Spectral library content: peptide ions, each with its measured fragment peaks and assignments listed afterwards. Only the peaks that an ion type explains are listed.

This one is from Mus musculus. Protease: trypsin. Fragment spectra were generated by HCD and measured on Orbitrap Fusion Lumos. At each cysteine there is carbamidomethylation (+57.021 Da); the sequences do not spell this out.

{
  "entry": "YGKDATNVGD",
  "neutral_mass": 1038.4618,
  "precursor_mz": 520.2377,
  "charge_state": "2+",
  "msms": [[129.102, 12, "VG-CO internal"], [134.045, 45, "y1"], [136.075, 41, "immonium Y"], [157.097, 10, "VG internal"], [173.055, 16, "y2-H2O"], [186.124, 10, "GK internal"], [191.066, 91, "y2"], [214.118, 6, "NV internal"], [216.097, 6, "TN internal"], [290.134, 15, "y3"], [366.668, 5, "b7-H2O 2+"], [367.161, 20, "b7-NH3 2+"], [375.674, 19, "b7 2+"], [425.208, 4, "b8 2+"], [445.206, 4, "b9-NH3 2+"], [446.204, 6, "b4-H2O"], [464.213, 7, "b4"], [511.725, 6, "parent-NH3 2+"], [517.240, 4, "b5-H2O"], [535.251, 13, "b5"], [618.287, 10, "b6-H2O"], [636.297, 12, "b6"], [732.329, 15, "b7-H2O"], [733.315, 25, "b7-NH3"], [750.339, 100, "b7"], [819.381, 4, "y8"], [831.399, 6, "b8-H2O"], [832.387, 9, "b8-NH3"], [849.407, 31, "b8"], [859.379, 5, "y9-NH3"], [876.406, 11, "y9"]]
}
Confidence: 99%